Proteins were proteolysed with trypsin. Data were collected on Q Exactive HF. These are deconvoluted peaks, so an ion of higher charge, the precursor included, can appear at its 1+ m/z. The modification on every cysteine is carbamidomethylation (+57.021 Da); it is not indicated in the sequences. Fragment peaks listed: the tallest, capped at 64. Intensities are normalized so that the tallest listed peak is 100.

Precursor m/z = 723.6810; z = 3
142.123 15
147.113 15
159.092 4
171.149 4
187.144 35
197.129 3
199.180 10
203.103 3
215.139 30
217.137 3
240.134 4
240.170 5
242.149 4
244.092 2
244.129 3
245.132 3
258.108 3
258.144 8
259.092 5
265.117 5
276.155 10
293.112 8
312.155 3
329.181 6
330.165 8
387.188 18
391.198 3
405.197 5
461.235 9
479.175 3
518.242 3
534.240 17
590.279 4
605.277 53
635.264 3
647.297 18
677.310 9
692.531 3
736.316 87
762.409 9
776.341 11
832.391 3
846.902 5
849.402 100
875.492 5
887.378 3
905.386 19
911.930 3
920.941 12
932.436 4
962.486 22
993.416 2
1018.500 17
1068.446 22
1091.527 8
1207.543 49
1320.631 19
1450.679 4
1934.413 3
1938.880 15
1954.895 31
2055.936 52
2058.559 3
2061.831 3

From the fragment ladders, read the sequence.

A neutral mass of 2168.021 Da follows from the precursor at m/z 723.6810 with charge 3+.

Here is the y series, read from the C-terminus and starting from water plus a proton (19.018):
y1 147.113: +128.095 = K
y2 276.155: +129.042 = E
y3 405.197: +129.042 = E
y4 534.240: +129.043 = E
y5 605.277: +71.037 = A
y6 736.316: +131.039 = M
y8 962.486: +226.170 = tentatively L/I + L/I
y9 1091.527: +129.041 = E
y ion 1954.895: +863.368 = a gap of unknown composition
y ion 2055.936: +101.041 = T
Last y -> MH+ (whole peptide): 113.09 = L/I

For the b series, read from the N-terminus and start from a proton (1.007):
b2 215.139: +214.132 = possibly L/I + T
b3 330.165: +115.026 = D
b ion 849.402: +519.237 = a gap of unknown composition
b ion 1207.543: +358.141 = a gap of unknown composition
b ion 1320.631: +113.088 = L/I

Across the two ladders, b 849.402 to the complement of y 1091.527: 229.11 = possibly Q + T
Across the two ladders, b 1320.631 to the complement of y 736.316: 113.09 = L/I

So far the sequence reads LTD(519.237 Da)(229.11 Da)ELLMAEEEK, with masses in place of the unread parts. L = Leu or Ile.

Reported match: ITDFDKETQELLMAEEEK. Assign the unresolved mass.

519.237 = FDKE (calculated 519.233)
229.11 = TQ (calculated 229.106)
Its calculated mass is 2168.019 Da, and the precursor gives 2168.021.

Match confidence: confident
Matched peaks:
* 147.113 = y1
* 187.144 = a2
* 197.129 = b2-H2O
* 203.103 = y3++
* 215.139 = b2
* 217.137 = int. LM-CO
* 244.129 = int. DK
* 245.132 = int. LM
* 258.108 = int. QE
* 258.144 = y2-H2O
* 259.092 = int. EE
* 276.155 = y2
* 312.155 = b3-H2O
* 330.165 = b3
* 387.188 = y3-H2O
* 391.198 = int. FDK
* 405.197 = y3
* 479.175 = int. TDFD
* 534.240 = y4
* 605.277 = y5
* 736.316 = y6
* 846.902 = y14++
* 849.402 = b7
* 911.930 = y15-NH3++
* 932.436 = b8-H2O
* 962.486 = y8
* 1091.527 = y9
* 1207.543 = b10
* 1320.631 = b11
* 1954.895 = y16
* 2055.936 = y17